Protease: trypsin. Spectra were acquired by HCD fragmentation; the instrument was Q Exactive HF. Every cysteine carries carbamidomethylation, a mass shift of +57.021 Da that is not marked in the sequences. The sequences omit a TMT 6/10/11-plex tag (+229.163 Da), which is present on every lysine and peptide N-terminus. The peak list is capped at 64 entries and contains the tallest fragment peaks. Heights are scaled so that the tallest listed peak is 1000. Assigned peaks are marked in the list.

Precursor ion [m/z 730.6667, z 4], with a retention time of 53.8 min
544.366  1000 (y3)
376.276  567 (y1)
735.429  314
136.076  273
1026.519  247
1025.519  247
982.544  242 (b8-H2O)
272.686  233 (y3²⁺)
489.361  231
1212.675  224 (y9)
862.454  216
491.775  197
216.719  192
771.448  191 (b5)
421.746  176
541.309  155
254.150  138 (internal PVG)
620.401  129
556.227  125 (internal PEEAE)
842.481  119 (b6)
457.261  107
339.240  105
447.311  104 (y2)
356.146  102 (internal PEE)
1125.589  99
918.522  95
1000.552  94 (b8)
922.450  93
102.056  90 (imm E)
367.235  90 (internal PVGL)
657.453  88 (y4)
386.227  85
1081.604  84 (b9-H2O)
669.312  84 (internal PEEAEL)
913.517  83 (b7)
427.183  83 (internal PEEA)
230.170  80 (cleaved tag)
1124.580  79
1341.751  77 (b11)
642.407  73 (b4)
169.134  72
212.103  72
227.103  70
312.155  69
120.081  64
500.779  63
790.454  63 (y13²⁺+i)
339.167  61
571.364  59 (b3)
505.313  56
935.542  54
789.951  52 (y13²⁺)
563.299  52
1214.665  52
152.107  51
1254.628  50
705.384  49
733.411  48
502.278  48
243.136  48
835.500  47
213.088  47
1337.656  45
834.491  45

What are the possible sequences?
- EVLAEAASVLEPVGLPEEAELPAK [99%]
Probable second peptide in the scan: QFIDEYVETVDMLK [z=3] - y2 489.361, y3 620.401, b4 733.411, y4 735.429, y5 834.491, b5 862.454, y6 935.542, b6 1025.519, b7 1124.580